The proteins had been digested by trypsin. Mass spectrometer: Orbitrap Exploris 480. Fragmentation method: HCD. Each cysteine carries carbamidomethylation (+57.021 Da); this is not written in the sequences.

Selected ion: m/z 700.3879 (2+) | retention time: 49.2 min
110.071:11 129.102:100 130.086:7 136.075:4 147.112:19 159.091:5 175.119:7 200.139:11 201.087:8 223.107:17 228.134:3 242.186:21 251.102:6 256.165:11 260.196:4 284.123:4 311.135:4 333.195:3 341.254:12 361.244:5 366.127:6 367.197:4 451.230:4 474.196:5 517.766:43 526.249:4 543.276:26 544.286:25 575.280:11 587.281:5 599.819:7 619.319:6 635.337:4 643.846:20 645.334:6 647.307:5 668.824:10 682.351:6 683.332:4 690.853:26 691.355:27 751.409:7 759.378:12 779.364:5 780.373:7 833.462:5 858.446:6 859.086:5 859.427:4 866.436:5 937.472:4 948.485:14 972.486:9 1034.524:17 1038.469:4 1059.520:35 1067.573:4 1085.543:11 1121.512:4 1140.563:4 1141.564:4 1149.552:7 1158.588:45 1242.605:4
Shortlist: {"IKVSNVNTPNWK": "almost certain"}
Mass error: -0.5 ppm
Matched intensity: 46%
Backbone bonds with an ion: 10 of 11
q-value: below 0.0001
Fragment ions: 129.102 [y1-H2O], 130.086 [y1-NH3], 147.112 [y1], 159.091 [immonium W], 242.186 [b2], 333.195 [y2], 341.254 [b3], 544.286 [y4], 635.337 [y11-NH3++], 643.846 [y11++], 645.334 [y5], 759.378 [y6], 858.446 [y7], 972.486 [y8], 1059.520 [y9], 1067.573 [b10], 1141.564 [y10-NH3], 1158.588 [y10]
Likely interfering peptide: EAIHDTEIETLK (2+), giving 201.087 [b2], 260.196 [y2], 361.244 [y3], 451.230 [b4], 833.462 [y7], 948.485 [y8], 1038.469 [b9], 1085.543 [y9]